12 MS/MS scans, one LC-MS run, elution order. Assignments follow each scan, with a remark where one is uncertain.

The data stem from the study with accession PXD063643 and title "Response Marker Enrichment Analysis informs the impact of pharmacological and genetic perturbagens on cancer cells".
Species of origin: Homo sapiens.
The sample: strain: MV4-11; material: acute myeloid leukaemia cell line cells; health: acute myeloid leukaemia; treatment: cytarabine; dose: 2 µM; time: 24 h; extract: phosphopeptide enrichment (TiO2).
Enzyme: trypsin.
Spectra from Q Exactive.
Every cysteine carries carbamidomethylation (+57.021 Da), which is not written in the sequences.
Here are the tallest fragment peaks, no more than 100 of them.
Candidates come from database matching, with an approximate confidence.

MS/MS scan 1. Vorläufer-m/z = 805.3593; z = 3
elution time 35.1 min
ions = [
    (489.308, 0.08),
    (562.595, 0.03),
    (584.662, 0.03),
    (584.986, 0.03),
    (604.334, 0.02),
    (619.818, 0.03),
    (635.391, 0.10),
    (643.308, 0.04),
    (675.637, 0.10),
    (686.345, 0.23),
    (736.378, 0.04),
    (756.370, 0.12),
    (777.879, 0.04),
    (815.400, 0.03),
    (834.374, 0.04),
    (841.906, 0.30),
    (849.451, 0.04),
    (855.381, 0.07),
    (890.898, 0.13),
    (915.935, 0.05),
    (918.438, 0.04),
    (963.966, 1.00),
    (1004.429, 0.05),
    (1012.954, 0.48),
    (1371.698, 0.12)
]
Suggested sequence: TGSGSPFAGNS[Phospho]PAREGEQDAASLK
Probability correct: 90%
Lower-ranked matches: none
Assigned peaks:
y5 489.308
y6 604.334
y13(2+) 686.345
y15-H3PO4(2+) 777.879
y17-H3PO4(2+) 841.906
y16(2+) 855.381
y17(2+) 890.898
y9 918.438
y19-H3PO4(2+) 963.966
y19-NH3(2+) 1004.429
y19(2+) 1012.954
y13 1371.698

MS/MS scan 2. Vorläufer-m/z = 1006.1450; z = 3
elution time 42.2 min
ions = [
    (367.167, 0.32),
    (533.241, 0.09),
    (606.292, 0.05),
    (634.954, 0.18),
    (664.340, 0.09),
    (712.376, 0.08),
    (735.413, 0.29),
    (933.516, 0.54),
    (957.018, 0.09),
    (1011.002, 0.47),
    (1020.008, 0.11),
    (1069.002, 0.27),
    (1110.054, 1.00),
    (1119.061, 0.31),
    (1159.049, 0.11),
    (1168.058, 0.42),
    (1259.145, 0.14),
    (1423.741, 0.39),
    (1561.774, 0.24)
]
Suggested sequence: EPSAPSIPTPAYQSS[Phospho]PAGGHAPTPPTPAPR
Probability correct: 50%
Lower-ranked matches: EPSAPSIPTPAYQS[Phospho]SPAGGHAPTPPTPAPR, probability 5%; something else, probability 45%
The fragments leave the site open.
Assigned peaks under the best match:
b4-H2O 367.167
b7-H2O 664.340
y15(2+) 712.376
y7 735.413
y9 933.516
y21-H3PO4(2+) 1020.008
y21(2+) 1069.002
y23-H3PO4(2+) 1119.061
y23-H2O(2+) 1159.049
y23(2+) 1168.058
y15 1423.741

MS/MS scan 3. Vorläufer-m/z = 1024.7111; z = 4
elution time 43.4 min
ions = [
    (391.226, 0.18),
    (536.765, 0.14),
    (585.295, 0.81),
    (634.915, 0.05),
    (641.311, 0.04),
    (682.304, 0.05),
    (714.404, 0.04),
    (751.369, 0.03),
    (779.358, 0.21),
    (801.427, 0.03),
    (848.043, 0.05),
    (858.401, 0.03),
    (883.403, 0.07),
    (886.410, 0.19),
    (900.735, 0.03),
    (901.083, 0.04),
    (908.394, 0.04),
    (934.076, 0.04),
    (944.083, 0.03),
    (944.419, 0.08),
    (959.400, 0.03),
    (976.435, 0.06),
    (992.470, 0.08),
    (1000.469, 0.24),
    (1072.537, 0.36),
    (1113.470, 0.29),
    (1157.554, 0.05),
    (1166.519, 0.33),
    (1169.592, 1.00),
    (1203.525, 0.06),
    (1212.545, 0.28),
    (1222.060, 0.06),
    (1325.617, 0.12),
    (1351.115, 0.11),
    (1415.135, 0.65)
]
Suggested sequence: [Gln->pyro-Glu]-QIAQSKEDDDVIVNKPHVS[Phospho]DEEEEEPPFYHHPFK
Probability correct: 60%
Lower-ranked matches: something else, probability 40%
Assigned peaks:
y8(2+) 536.765
y9(2+) 585.295
y10-NH3(2+) 641.311
b7-NH3 751.369
internal-PPFYHH 779.358
b8 883.403
b25(3+) 976.435
y8 1072.537
b10 1113.470
y19-H3PO4(2+) 1166.519
y9 1169.592
b11 1212.545
b12 1325.617
b25-H3PO4(2+) 1415.135

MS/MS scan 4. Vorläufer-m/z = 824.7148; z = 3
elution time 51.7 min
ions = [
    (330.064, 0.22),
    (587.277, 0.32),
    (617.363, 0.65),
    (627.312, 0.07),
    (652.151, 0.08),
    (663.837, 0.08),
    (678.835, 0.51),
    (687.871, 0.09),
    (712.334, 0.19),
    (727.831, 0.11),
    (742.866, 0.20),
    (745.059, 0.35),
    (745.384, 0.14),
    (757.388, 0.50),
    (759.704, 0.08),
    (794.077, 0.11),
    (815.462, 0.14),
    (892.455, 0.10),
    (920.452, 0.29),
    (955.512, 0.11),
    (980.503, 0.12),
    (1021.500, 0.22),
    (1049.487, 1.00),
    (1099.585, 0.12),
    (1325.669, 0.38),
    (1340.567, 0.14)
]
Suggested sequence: RSDLDLGYEPEGSAS[Phospho]PTPPYLK
Probability correct: 80%
Lower-ranked matches: RSDLDLGYEPEGS[Phospho]ASPTPPYLK, probability 10%
The fragments leave the site open.
Assigned peaks under the best match:
b5 587.277
y5 617.363
y13(2+) 712.334
b7 757.388
y7 815.462
a8 892.455
b8 920.452
y9-H3PO4 955.512
b9 1049.487
y11-H3PO4 1099.585
y13-H3PO4 1325.669

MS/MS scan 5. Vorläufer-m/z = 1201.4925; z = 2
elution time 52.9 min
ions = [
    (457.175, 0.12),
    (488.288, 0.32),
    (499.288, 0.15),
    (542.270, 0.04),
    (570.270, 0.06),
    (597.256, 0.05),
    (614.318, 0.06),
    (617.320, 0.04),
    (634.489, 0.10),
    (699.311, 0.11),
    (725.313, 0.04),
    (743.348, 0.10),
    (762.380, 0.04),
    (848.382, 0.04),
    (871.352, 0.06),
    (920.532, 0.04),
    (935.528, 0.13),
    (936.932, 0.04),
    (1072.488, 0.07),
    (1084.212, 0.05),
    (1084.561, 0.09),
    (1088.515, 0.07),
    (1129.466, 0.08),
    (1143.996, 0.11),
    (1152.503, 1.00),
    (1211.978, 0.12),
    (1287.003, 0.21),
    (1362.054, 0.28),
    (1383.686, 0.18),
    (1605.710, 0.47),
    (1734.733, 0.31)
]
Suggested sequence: DHFGLEGDEESTMLEDSVS[Phospho]PK
Probability correct: 75%
Lower-ranked matches: DHFGLEGDEESTMLEDS[Phospho]VSPK, probability 25%
The fragments leave the site open.
Assigned peaks under the best match:
b4 457.175
y5-H3PO4 499.288
a5 542.270
b5 570.270
y5 597.256
y6-H3PO4 614.318
b6 699.311
y7-H3PO4 743.348
b8 871.352
y10-H3PO4 1088.515
b10 1129.466
y20(2+) 1143.996
p-H3PO4(2+) 1152.503
y15-H3PO4 1605.710
y16-H3PO4 1734.733

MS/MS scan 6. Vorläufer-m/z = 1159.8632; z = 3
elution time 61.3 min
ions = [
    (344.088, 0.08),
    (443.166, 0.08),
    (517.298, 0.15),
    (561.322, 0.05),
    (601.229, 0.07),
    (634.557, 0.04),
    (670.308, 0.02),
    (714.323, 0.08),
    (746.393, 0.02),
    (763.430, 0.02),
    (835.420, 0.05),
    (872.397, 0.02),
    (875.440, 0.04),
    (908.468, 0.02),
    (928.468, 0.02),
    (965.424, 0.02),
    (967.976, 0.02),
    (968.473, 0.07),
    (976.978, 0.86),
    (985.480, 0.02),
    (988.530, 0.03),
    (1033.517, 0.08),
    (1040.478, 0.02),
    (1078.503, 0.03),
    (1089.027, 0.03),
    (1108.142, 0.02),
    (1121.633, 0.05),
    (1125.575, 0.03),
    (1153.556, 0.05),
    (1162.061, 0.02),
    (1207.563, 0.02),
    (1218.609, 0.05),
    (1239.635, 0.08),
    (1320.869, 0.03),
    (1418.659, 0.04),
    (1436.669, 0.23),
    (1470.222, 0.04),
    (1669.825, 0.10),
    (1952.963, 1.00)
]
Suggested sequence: NCS[Phospho]VTGIDDLEQIPADTTDINHLETQPVSSK
Probability correct: 80%
Lower-ranked matches: NCSVT[Phospho]GIDDLEQIPADTTDINHLETQPVSSK, probability 20%
The fragments leave the site open.
Assigned peaks under the best match:
b4-H3PO4 443.166
y5 517.298
b6-H3PO4 601.229
b7-H3PO4 714.323
y7 746.393
y15(2+) 835.420
y8 875.440
y17(2+) 928.468
y18-H2O(2+) 967.976
y18-NH3(2+) 968.473
y18(2+) 976.978
y9 988.530
y19(2+) 1033.517
y20-NH3(2+) 1089.027
y10 1125.575
y21-NH3(2+) 1153.556
y21(2+) 1162.061
y22(2+) 1218.609
y11 1239.635
y15 1669.825
y18 1952.963

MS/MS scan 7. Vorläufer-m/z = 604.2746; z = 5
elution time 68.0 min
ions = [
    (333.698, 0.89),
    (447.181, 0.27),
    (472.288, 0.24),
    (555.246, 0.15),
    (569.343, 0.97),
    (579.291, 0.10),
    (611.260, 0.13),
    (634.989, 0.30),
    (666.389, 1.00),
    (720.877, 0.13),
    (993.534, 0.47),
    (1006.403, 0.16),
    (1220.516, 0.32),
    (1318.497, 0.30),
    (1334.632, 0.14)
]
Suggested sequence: KTS[Phospho]FDQDSDVDIFPSDFPTEPPSLPR
Probability correct: 25%
Lower-ranked matches: KTSFDQDS[Phospho]DVDIFPSDFPTEPPSLPR, probability 15%; KT[Phospho]SFDQDSDVDIFPSDFPTEPPSLPR, probability 15%; something else, probability 45%
The fragments leave the site open.
Assigned peaks under the best match:
y6(2+) 333.698
y4 472.288
y5 569.343
y6 666.389
y9 993.534
b9-H3PO4 1006.403
b11-H3PO4 1220.516
b11 1318.497

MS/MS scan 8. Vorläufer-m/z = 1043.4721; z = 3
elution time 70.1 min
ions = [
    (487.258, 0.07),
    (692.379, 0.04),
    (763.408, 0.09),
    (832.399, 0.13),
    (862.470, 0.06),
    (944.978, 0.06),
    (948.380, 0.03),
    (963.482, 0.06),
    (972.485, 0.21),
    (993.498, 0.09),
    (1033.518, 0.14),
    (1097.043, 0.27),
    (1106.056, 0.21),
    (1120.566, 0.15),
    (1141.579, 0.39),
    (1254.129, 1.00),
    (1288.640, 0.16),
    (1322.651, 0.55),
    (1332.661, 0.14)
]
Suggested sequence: S[Phospho]LSSS[Phospho]PQAQPPRPAELSDEEVAELFQR
Probability correct: 40%
Lower-ranked matches: SLS[Phospho]SS[Phospho]PQAQPPRPAELSDEEVAELFQR, probability 25%; SLSS[Phospho]S[Phospho]PQAQPPRPAELSDEEVAELFQR, probability 20%; something else, probability 15%
The fragments leave the site open.
Assigned peaks under the best match:
y8-H2O(2+) 487.258
y5 692.379
y6 763.408
y7 862.470
y16(2+) 944.978
b9-H3PO4 948.380
y17(2+) 993.498
y18-NH3(2+) 1033.518
y19-H2O(2+) 1097.043
y19(2+) 1106.056
y9 1120.566
y20(2+) 1141.579
y22(2+) 1254.129
y23-H3PO4(2+) 1288.640

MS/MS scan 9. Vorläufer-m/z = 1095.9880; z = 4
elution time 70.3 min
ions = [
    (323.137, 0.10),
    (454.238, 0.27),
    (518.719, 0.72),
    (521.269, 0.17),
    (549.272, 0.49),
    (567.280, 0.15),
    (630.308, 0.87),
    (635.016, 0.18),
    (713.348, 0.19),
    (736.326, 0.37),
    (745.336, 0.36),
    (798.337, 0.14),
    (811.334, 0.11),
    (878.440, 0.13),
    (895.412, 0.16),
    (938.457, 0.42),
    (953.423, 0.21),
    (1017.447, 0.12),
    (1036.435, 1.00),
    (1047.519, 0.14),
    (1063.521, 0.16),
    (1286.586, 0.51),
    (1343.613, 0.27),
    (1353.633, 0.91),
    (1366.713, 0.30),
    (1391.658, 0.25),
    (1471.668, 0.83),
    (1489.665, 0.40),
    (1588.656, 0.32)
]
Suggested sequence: FATSLPHFPGCAGPTEDELSLPEGPSVPS[Phospho]SSLPQT[Phospho]PEQEK
Probability correct: 35%
Lower-ranked matches: FATSLPHFPGCAGPTEDELSLPEGPSVPSS[Phospho]SLPQT[Phospho]PEQEK, probability 20%; FATSLPHFPGCAGPTEDELSLPEGPSVPSSS[Phospho]LPQT[Phospho]PEQEK, probability 5%; something else, probability 40%
The fragments leave the site open.
Assigned peaks under the best match:
y8(2+) 518.719
internal-PEGPSV 567.280
y5 630.308
y6-H3PO4 713.348
y13-H3PO4(2+) 745.336
y6 811.334
y8-H3PO4 938.457
y8 1036.435
b12 1286.586
b13 1343.613
y13-H3PO4 1489.665

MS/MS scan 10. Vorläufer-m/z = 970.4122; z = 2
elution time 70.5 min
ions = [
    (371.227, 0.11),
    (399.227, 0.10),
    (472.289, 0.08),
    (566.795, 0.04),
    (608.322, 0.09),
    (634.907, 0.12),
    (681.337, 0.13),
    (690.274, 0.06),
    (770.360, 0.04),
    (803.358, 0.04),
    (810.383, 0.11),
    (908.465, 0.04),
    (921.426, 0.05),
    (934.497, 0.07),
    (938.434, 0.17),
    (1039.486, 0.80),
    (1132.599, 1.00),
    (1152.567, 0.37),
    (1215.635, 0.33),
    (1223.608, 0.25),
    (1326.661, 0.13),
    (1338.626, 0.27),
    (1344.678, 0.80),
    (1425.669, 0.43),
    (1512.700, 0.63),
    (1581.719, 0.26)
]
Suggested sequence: M[Oxidation]LS[Phospho]SSDAITQEFMDLR
Probability correct: 85%
Lower-ranked matches: M[Oxidation]LSS[Phospho]SDAITQEFMDLR, probability 15%
The fragments leave the site open.
Assigned peaks under the best match:
y5 681.337
b7-H3PO4 690.274
b8-H3PO4 803.358
y6 810.383
p-H3PO4(2+) 921.426
y7 938.434
y8 1039.486
y9 1152.567
y10 1223.608
y11 1338.626
y12 1425.669
y13 1512.700
y14-H3PO4 1581.719

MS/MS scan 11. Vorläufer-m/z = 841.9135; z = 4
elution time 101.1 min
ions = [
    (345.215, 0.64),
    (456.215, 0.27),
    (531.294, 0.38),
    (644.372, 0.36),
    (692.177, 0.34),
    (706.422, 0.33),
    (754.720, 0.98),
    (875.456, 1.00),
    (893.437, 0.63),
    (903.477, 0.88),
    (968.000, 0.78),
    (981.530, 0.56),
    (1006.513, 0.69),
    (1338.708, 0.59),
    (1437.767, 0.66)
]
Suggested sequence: S[Phospho]PLTAASPGELPTEGAGPDVVEDISHLLADVAR
Probability correct: 55%
Lower-ranked matches: SPLTAAS[Phospho]PGELPTEGAGPDVVEDISHLLADVAR, probability 25%; something else, probability 20%
The fragments leave the site open.
Assigned peaks under the best match:
y5 531.294
y6 644.372
b10-H3PO4 893.437
y17(2+) 903.477
y9 981.530
b11-H3PO4 1006.513
y12 1338.708
y13 1437.767

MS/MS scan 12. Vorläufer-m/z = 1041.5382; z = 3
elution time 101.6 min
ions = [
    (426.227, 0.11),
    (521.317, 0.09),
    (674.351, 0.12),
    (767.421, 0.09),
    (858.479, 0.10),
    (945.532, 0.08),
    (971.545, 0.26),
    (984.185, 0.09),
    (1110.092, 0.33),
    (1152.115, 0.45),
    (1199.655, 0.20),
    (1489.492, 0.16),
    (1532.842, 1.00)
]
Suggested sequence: GSPALLPST[Phospho]PTMPLFPHVLDLLAPLDSSR
Probability correct: 35%
Lower-ranked matches: GS[Phospho]PALLPSTPTMPLFPHVLDLLAPLDSSR, probability 30%; GSPALLPS[Phospho]TPTMPLFPHVLDLLAPLDSSR, probability 20%
The fragments leave the site open.
Assigned peaks under the best match:
b5 426.227
b6-H2O 521.317
y6 674.351
y8 858.479
y17(2+) 945.532
y9 971.545
y20(2+) 1110.092
y11 1199.655
y14 1532.842